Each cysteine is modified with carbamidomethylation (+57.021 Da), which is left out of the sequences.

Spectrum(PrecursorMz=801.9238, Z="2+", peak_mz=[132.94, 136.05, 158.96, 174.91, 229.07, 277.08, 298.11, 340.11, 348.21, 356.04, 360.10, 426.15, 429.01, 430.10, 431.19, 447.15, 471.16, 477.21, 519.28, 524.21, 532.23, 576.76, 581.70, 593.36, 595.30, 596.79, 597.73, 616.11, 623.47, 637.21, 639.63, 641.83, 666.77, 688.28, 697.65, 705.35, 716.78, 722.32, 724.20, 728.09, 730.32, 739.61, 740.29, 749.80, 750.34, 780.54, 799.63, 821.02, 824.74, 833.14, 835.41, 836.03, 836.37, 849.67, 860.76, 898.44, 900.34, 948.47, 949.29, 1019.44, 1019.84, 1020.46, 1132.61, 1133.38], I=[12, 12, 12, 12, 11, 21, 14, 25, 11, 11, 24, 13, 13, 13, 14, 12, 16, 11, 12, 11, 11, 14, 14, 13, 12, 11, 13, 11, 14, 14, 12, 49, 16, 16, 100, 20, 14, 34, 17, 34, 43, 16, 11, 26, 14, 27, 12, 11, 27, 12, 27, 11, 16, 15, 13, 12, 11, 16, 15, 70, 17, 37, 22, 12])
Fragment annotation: 431.19 -> y4 | 722.32 -> y6 | 835.41 -> y7 | 948.47 -> y8 | 1019.44 -> y9 | 1132.61 -> y10 | 229.07 -> b2 | 471.16 -> b4 | 637.21 -> b6-H2O | 750.34 -> b7-H2O | 136.05 -> imm Y
Interpretation: MPNQIAIIYQGQAR
Confidence: 99%
Modifications: none
Theoretical neutral mass: 1601.8348 Da
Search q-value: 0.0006
Source protein: Cyclic nucleotide-regulated ABC bacteriocin/lantibiotic exporters (Tery_1352, Q116A9)
Residues: 56-69
Precursor neutral mass: 1601.833 Da

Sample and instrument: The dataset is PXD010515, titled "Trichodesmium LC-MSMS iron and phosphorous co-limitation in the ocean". Sample origin: Trichodesmium erythraeum IMS101. Digestion protease: trypsin. MS/MS acquired on Orbitrap Fusion. Fragments were measured at unit resolution, so match them within 0.5 m/z.